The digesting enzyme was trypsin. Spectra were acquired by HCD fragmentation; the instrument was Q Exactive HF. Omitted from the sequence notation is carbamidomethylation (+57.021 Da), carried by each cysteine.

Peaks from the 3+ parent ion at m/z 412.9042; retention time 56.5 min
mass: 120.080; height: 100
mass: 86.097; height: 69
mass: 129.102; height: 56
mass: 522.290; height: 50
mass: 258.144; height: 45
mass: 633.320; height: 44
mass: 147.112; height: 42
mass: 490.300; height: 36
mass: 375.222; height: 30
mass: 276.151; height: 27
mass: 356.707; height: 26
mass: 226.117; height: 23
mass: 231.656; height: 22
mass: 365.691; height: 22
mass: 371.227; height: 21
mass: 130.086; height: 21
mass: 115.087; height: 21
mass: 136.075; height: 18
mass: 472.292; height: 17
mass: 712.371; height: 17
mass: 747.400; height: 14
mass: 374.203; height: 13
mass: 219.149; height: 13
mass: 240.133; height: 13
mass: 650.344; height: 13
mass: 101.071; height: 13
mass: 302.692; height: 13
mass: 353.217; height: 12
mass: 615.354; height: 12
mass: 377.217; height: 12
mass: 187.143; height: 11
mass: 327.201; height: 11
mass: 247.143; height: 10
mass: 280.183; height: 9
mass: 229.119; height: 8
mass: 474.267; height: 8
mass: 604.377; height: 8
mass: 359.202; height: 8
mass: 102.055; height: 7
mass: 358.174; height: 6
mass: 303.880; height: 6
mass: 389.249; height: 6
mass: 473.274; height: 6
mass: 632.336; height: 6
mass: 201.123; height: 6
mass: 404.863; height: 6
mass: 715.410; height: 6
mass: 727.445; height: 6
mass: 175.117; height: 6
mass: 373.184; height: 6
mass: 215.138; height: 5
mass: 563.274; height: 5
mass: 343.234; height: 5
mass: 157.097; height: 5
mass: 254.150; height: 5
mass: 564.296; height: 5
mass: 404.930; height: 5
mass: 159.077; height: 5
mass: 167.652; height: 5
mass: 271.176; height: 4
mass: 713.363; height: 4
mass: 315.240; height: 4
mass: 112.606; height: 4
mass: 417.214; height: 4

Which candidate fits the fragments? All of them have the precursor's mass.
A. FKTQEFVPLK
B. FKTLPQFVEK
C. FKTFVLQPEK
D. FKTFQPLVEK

Which one? B, FKTLPQFVEK.

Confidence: confident
Ion assignments: 147.112 y1 | 276.151 y2 | 375.222 y3 | 522.290 y4 | 650.344 y5 | 747.400 y6 | 374.203 y6²⁺ | 377.217 b3 | 490.300 b4 | 715.410 b6 | 129.102 y1-H2O | 130.086 y1-NH3 | 258.144 y2-H2O | 632.336 y5-H2O | 633.320 y5-NH3 | 365.691 y6-NH3²⁺ | 359.202 b3-H2O | 472.292 b4-H2O | 473.274 b4-NH3 | 187.143 int. TL-CO | 201.123 int. VE-CO | 215.138 int. TL | 219.149 int. FV-CO | 226.117 int. PQ | 229.119 int. VE | 247.143 int. FV | 343.234 int. KTL | 373.184 int. PQF | 86.097 imm(L/I) | 101.071 imm(Q) | 102.055 imm(E) | 120.080 imm(F)